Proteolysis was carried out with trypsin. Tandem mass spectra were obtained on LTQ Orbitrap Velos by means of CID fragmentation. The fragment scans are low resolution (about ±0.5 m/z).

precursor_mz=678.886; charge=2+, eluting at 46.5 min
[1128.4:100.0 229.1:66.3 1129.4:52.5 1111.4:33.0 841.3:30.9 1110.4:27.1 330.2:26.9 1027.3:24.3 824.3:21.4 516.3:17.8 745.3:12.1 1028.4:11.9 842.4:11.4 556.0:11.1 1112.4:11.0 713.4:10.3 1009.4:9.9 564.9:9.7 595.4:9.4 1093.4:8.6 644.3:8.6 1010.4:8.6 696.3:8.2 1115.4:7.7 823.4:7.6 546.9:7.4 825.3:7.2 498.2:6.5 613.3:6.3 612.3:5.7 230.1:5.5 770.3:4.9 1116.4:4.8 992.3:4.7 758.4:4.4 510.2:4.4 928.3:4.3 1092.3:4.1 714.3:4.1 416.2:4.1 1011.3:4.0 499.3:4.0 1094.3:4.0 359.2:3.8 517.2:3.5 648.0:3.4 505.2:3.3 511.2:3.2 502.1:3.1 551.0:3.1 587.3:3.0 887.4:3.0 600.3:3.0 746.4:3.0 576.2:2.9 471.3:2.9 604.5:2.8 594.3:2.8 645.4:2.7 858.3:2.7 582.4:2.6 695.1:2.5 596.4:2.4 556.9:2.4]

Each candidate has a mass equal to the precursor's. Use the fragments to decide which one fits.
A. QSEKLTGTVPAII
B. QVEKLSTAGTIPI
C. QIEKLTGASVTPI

QIEKLTGASVTPI (C).

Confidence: high, 99%
Fragment annotation: y2 = 229.1; y3 = 330.2; a4 = 471.3; y5-H2O = 498.2; y5 = 516.3; y5 isotope = 517.2; b11 2+ = 564.9; y6 = 587.3; b5-H2O = 594.3; b5-NH3 = 595.4; b5-NH3 isotope = 596.4; b5 = 612.3; y7 = 644.3; y7 isotope = 645.4; b6-NH3 = 696.3; b6 = 713.4; b6 isotope = 714.3; y8 = 745.3; y8 isotope = 746.4; b7 = 770.3; b8-H2O = 823.4; b8-NH3 = 824.3; b8-NH3 isotope = 825.3; b8 = 841.3; b8 isotope = 842.4; y9 = 858.3; b9 = 928.3; b10-H2O = 1009.4; b10 = 1027.3; b10 isotope = 1028.4; b11-H2O = 1110.4; y11 = 1115.4; y11 isotope = 1116.4; b11 = 1128.4; b11 isotope = 1129.4